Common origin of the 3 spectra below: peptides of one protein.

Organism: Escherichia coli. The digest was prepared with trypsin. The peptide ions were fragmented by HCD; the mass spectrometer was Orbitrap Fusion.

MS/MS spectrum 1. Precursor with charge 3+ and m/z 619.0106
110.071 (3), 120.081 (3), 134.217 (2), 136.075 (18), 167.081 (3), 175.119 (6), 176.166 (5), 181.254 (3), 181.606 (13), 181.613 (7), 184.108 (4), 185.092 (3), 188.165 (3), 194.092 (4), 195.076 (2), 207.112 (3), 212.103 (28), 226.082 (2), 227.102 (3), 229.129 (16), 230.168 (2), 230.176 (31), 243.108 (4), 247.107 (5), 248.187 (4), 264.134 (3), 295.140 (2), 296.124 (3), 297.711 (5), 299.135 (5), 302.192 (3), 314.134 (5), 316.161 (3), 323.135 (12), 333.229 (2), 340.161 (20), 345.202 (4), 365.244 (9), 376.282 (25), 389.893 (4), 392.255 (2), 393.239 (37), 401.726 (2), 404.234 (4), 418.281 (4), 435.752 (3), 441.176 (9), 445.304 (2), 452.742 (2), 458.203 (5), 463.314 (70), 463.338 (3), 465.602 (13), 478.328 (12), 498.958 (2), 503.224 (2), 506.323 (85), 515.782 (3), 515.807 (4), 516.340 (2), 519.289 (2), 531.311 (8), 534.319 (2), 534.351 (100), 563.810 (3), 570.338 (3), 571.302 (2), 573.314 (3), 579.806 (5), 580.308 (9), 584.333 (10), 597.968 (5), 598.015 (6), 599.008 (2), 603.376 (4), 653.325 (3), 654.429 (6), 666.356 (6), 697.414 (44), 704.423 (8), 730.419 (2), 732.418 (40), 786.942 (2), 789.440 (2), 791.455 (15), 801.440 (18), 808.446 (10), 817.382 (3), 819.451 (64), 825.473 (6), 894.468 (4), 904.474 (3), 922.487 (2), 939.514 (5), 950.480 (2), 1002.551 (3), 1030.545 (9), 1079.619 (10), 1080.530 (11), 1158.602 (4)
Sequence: [+229.1629]-YLPESPNQYASK[+229.1629]
P(correct): 0.99
Not ruled out: -
Marked peaks:
- immonium Y, 136.075
- int. SP-H2O, 167.081
- int. PN-CO, 184.108
- int. SP, 185.092
- int. PN, 212.103
- int. PE, 227.102
- int. NQ, 243.108
- int. PES-H2O, 296.124
- int. SPN, 299.135
- int. PES, 314.134
- a1+, 365.244
- y1+, 376.282
- b1+, 393.239
- y5-H2O++, 404.234
- y2-H2O+, 445.304
- y2+, 463.314
- a2+, 478.328
- b2+, 506.323
- y3-H2O+, 516.340
- y3+, 534.351
- b3+, 603.376
- y10-H2O++, 666.356
- y4+, 697.414
- a4+, 704.423
- b4+, 732.418
- a5+, 791.455
- b5-H2O+, 801.440
- y5-NH3+, 808.446
- b5+, 819.451
- y5+, 825.473
- y6-NH3+, 922.487
- y6+, 939.514
- a7+, 1002.551
- b7+, 1030.545
- b8+, 1158.602

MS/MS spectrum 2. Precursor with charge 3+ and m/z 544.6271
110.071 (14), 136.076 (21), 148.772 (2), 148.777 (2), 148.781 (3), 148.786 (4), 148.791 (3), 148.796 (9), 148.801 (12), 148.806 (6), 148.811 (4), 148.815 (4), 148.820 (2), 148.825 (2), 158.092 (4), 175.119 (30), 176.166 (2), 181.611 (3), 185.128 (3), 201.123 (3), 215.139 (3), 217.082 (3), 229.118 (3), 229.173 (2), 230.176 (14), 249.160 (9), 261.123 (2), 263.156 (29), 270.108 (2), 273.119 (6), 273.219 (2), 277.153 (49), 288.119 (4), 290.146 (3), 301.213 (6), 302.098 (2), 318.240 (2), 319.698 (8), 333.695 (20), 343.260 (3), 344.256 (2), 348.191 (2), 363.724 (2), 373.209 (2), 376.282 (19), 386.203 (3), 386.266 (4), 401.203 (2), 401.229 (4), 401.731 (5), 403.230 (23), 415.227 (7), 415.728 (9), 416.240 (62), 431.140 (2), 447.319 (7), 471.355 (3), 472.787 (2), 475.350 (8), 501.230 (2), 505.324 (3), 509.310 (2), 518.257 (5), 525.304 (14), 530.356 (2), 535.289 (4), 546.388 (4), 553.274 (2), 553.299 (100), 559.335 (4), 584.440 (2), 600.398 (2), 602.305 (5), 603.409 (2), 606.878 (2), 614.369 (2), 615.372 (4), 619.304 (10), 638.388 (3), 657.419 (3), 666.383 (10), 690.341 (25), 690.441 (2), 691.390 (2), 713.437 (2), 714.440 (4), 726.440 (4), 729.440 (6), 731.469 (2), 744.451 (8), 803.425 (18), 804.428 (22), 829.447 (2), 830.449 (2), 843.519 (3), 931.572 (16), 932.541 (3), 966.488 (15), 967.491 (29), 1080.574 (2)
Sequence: [+229.1629]-ADHIYLATDLDR
P(correct): 0.99
Not ruled out: -
Marked peaks:
- immonium H, 110.071
- immonium Y, 136.076
- y1-NH3+, 158.092
- y1+, 175.119
- int. LA, 185.128
- int. DL-CO, 201.123
- int. TD, 217.082
- int. DL, 229.118
- int. ATD-H2O, 270.108
- y2-NH3+, 273.119
- b3++, 277.153
- int. ATD, 288.119
- y2+, 290.146
- b4++, 333.695
- int. YLA, 348.191
- y3-NH3+, 386.203
- int. LATD, 401.203
- y3+, 403.230
- b5++, 415.227
- y4-NH3+, 501.230
- y4+, 518.257
- y5+, 619.304
- b4+, 666.383
- y6+, 690.341
- y7+, 803.425
- b5+, 829.447
- y8+, 966.488

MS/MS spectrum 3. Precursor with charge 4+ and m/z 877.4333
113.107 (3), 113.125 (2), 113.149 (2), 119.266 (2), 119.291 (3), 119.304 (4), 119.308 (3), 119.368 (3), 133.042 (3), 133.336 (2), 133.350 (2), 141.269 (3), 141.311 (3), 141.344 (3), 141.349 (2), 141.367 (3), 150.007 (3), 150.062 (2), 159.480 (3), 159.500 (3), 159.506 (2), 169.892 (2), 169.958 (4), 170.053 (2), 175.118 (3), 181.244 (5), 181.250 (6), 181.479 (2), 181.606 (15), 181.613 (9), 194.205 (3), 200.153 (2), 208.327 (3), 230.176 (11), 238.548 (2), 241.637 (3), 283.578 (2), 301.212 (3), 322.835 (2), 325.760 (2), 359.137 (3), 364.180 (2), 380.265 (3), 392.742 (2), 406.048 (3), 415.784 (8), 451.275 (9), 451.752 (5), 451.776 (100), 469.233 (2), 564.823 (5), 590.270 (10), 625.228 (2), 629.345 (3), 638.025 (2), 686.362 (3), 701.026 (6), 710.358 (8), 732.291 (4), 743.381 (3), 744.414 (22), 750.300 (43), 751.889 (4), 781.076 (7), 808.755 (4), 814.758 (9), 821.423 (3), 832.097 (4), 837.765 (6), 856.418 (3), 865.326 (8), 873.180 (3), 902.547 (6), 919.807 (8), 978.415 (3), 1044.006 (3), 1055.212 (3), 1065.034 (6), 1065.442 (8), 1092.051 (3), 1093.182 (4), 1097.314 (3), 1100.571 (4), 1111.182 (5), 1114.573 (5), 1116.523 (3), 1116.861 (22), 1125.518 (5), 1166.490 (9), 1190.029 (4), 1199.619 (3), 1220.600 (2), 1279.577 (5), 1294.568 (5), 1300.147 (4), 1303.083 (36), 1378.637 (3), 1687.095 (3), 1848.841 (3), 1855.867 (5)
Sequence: [+229.1629]-AEK[+229.1629]DPEEGGMRPNQMVLTSIDC[+57.0215]PTC[+57.0215]GR
P(correct): 0.99
Not ruled out: -
Marked peaks:
- immonium C(cam), 133.042
- y1+, 175.118
- b1+, 301.212
- int. C[+57.0215]PT, 359.137
- b4++, 451.776
- b6++, 564.823
- y5+, 590.270
- b7++, 629.345
- b9++, 686.362
- b15+++, 710.358
- y6-H2O+, 732.291
- b16+++, 743.381
- y6+, 750.300
- b10++, 751.889
- b17+++, 781.076
- b18+++, 814.758
- b11-NH3++, 821.423
- y7+, 865.326
- precursor-NH3++++, 873.180
- b4+, 902.547
- b21+++, 919.807
- y8+, 978.415
- b15++, 1065.034
- y9+, 1065.442
- b16++, 1114.573
- y20-H2O++, 1116.523
- y20++, 1125.518
- y10+, 1166.490
- y21++, 1190.029
- y11+, 1279.577
- y23-NH3++, 1294.568
- y23++, 1303.083
- y12+, 1378.637
- y16+, 1848.841

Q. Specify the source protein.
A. DNA topoisomerase 1 (topA, P06612).

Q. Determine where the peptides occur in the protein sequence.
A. ADHIYLATDLDR (103-114), YLPESPNQYASK (347-358), AEKDPEEGGMRPNQMVLTSIDCPTCGR (578-604).

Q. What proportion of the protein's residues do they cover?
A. Of the 865 residues in the protein, the peptides cover 51, or 6%.